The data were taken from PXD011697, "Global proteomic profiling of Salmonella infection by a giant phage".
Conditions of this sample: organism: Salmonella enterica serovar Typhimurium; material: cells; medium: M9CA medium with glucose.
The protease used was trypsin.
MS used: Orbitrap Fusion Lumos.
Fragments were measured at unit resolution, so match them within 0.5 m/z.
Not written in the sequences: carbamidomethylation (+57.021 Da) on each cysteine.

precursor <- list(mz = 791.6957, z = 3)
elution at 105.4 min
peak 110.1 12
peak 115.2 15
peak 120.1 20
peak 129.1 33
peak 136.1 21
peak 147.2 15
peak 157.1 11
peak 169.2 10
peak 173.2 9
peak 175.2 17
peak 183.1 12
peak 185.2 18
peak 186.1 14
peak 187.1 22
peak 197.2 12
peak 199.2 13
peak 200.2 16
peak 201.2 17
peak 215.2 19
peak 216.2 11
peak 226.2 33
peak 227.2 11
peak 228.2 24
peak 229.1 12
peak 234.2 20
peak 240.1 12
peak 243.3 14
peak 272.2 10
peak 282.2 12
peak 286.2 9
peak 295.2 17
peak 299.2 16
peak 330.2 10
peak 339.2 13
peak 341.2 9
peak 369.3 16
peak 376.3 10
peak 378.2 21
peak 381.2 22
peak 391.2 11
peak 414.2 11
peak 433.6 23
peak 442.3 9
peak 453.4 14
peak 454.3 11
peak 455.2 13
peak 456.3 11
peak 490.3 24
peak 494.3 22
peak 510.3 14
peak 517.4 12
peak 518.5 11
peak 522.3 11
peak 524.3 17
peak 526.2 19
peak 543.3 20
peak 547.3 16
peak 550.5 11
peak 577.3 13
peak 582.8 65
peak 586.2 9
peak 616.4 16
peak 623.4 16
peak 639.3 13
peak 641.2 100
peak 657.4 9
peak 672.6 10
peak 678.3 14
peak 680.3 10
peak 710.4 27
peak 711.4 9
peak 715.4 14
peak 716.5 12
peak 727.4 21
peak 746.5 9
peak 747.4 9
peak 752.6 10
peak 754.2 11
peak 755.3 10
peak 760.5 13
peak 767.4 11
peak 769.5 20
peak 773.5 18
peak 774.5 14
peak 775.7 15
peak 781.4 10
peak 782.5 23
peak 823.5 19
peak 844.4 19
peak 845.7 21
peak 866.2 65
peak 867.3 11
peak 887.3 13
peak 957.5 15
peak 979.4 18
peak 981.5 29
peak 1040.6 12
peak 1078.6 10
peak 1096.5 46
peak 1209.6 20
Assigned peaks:
y1 +K 147.2
y2 +S 234.2
y3 +F 381.2
y4 +L 494.3
y5 +E 623.4
y6 +S 710.4
y9 +GTL 981.5
y10 +D 1096.5
y11 +L 1209.6
b4 526.2
b7 +DPQ 866.2
b8 +L 979.4
b10++ +NA 582.8
b11++ +L 639.3
y1-H2O 129.1
b5 or y12++ 641.2
y7 or b15-H2O++ 823.5
y6 M+1 711.4
b7 M+1 867.3
Call: M[+15.9949]M[+15.9949]CADPQLNALDGTLSELFSK
Posterior probability: 0.99
Modified residues: oxidation on M1 and oxidation on M2
Elemental formula: C99H161N25O36S3
Monoisotopic mass: 2372.0698 Da
Mass error: -1.9 ppm
Share of listed intensity explained: 33%
Measured neutral mass: 2372.065 Da